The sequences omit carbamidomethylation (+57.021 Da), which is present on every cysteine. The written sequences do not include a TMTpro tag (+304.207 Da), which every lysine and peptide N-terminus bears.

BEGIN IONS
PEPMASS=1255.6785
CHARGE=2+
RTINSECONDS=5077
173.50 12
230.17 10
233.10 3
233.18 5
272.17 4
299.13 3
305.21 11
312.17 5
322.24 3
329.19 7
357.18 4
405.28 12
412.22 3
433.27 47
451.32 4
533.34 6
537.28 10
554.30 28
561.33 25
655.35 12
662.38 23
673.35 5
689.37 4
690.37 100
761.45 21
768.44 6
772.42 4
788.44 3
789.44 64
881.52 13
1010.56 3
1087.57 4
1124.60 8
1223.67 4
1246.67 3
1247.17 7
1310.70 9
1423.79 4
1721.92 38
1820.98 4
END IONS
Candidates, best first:
1. QQEVPSNLSVNELLTPQGPR (confidence 0.99)
PTMs: only the fixed ones | Elemental formula: C102[13C]7H181N29[15N]2O36 | Monoisotopic mass: 2509.3461 Da | Matched intensity: 92% | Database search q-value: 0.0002 | Source protein: non-specific serine/threonine protein kinase (Araf, A6JZR8) | Species: Rattus norvegicus | Observed mass: 2509.342 Da
Annotation: 272.17 y2, 329.19 y3, 554.30 y5, 655.35 y6, 768.44 y7, 881.52 y8, 1010.56 y9, 1124.60 y10, 1223.67 y11, 1310.70 y12, 1423.79 y13, 1721.92 y16, 1820.98 y17, 433.27 b1, 561.33 b2, 690.37 b3, 789.44 b4, 1087.57 b7, 312.17 y3-NH3, 537.28 y5-NH3, 673.35 b3-NH3, 772.42 b4-NH3, 405.28 a1, 533.34 a2, 662.38 a3, 761.45 a4, 1246.67 precursor-H2O^2, 1247.17 precursor-NH3^2, 299.13 int(PSN), 357.18 int(QEV), 412.22 int(PSNL), 305.21 whole tag

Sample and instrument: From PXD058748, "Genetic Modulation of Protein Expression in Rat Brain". Organism: Rattus norvegicus. Experimental condition: material: whole brain. The proteins were cleaved with trypsin. Instrument: Orbitrap Fusion (fragmentation by HCD).